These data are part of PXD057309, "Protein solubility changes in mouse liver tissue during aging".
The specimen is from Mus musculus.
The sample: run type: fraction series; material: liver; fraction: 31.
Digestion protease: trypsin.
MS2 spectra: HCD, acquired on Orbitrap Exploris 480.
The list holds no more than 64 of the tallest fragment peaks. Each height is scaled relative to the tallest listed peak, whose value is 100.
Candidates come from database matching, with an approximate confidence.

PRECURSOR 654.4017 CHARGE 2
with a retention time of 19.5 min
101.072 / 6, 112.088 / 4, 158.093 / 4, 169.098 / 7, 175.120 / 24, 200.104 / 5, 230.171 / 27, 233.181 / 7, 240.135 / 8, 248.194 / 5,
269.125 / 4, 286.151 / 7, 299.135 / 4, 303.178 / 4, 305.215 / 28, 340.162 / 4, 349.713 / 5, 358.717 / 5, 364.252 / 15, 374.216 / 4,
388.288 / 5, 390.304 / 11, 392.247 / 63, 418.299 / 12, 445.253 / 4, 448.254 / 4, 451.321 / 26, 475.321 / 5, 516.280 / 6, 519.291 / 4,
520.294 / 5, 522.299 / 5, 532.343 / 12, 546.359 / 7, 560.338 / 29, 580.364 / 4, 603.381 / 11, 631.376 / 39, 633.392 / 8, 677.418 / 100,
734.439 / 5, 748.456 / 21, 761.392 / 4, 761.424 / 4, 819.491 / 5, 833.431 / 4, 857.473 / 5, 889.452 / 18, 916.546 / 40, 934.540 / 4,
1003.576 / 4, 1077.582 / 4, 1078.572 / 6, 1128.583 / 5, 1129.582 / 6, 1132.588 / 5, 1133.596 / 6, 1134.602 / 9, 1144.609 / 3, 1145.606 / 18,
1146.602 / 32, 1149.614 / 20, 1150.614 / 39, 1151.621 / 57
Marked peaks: 677.418 -> y3; 392.247 -> b1; 916.546 -> y6; 631.376 -> b4; 560.338 -> b3; 305.215 -> cleaved tag; 451.321 -> y1; 748.456 -> y4; 364.252 -> a1; 532.343 -> a3; 603.381 -> a4; 240.135 -> internal PAA; 169.098 -> internal PA; 857.473 -> b6; 819.491 -> y5; 580.364 -> y2
What it could be:
- [TMTpro]-SPAAPEK[TMTpro] 90%
Monoisotopic mass: 1306.7742 Da
Mass error: +11.2 ppm
Cleavages seen: 6 of 6
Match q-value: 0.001
Protein: Cytosolic endo-beta-N-acetylglucosaminidase (Engase, Q8BX80)
Species: Mus musculus
Neutral mass: 1306.789 Da
Residues the ladder does not order: none
Probable second peptide in the scan: [TMTpro]-IGASTQAAQR, charge 2, m/z 653.88; its peaks: 175.120 -> y1; 303.178 -> y2; 374.216 -> y3; 445.253 -> y4; 475.321 -> b2; 546.359 -> b3; 633.392 -> b4; 734.439 -> b5; 761.392 -> y7; 889.452 -> y9